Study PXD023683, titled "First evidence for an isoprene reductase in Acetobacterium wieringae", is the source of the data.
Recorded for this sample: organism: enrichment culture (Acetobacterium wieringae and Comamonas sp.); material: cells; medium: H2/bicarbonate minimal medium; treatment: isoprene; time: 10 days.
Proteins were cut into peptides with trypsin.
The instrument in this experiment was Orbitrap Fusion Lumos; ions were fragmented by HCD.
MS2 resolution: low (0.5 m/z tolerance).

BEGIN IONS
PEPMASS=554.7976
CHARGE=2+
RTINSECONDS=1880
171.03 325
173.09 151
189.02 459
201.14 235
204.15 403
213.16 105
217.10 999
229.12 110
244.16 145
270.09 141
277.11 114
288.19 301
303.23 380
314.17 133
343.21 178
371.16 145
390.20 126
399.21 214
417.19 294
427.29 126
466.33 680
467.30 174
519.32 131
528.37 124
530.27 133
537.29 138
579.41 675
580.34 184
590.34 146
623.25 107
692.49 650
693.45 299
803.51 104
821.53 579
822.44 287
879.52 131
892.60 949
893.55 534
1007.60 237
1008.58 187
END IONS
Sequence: TDAEIIYVGK
Estimated confidence: near certain, 99%
Monoisotopic mass: 1107.5812 Da | Precursor mass error: -0.5 ppm | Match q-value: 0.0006 | Precursor neutral mass: 1107.581 Da | Order not fixed by the main ion series: G9-K10
Labelled peaks: y2 = 204.15, y3 = 303.23, y4 = 466.33, y5 = 579.41, y6 = 692.49, y7 = 821.53, y8 = 892.60, y9 = 1007.60, b2 = 217.10, b3 = 288.19, b4 = 417.19, b5 = 530.27, y7-H2O = 803.51, b3-H2O = 270.09, b4-H2O = 399.21, a2 = 189.02, y4 isotope = 467.30, y5 isotope = 580.34, y6 isotope = 693.45, y7 isotope = 822.44, y8 isotope = 893.55, y9 isotope = 1008.58